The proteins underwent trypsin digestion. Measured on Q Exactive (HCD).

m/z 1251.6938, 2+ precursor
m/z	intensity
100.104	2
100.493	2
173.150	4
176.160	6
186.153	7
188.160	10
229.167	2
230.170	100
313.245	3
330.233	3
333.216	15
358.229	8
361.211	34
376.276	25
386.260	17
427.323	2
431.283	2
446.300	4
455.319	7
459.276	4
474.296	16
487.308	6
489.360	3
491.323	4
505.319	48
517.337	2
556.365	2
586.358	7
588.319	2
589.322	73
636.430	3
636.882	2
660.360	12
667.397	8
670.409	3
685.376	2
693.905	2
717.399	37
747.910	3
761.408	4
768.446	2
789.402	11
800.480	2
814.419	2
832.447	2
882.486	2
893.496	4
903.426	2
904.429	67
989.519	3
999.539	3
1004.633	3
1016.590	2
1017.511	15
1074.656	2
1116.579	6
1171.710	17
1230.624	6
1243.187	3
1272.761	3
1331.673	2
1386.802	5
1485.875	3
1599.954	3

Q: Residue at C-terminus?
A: It is lysine (K).

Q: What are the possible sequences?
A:
1. [TMT6plex]-MLDAEDIVNTPK[TMT6plex]PDEK[TMT6plex] (confident)

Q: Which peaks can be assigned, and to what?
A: intact tag at 230.17 | a1 at 333.22 | b1 at 361.21 | y1 at 376.28 | internal PK[TMT6plex]-CO at 427.32 | a2 at 446.30 | internal PK[TMT6plex] at 455.32 | b2 at 474.30 | y2-H2O at 487.31 | y2 at 505.32 | internal TPK[TMT6plex] at 556.37 | b3 at 589.32 | b4 at 660.36 | internal PK[TMT6plex]PD at 667.40 | internal NTPK[TMT6plex] at 670.41 | y8²⁺ at 693.91 | y4 at 717.40 | a5 at 761.41 | b5 at 789.40 | b12²⁺ at 893.50 | b6 at 904.43 | a7 at 989.52 | b14²⁺ at 999.54 | b7 at 1017.51 | y5 at 1074.66 | b8 at 1116.58 | y6 at 1171.71 | b9 at 1230.62 | precursor-NH3²⁺ at 1243.19 | y7 at 1272.76 | b10 at 1331.67 | y8 at 1386.80 | y9 at 1485.88
Probable co-eluting peptide: [TMT6plex]-QTPEEPPK[TMT6plex]EAPPEDQSPTAEEPTGIFLK[TMT6plex], charge 3, m/z 1250.66; its peaks: b2 at 459.28 | y2 at 489.36 | y3 at 636.43 | b4 at 685.38 | b5 at 814.42 | y7 at 1004.63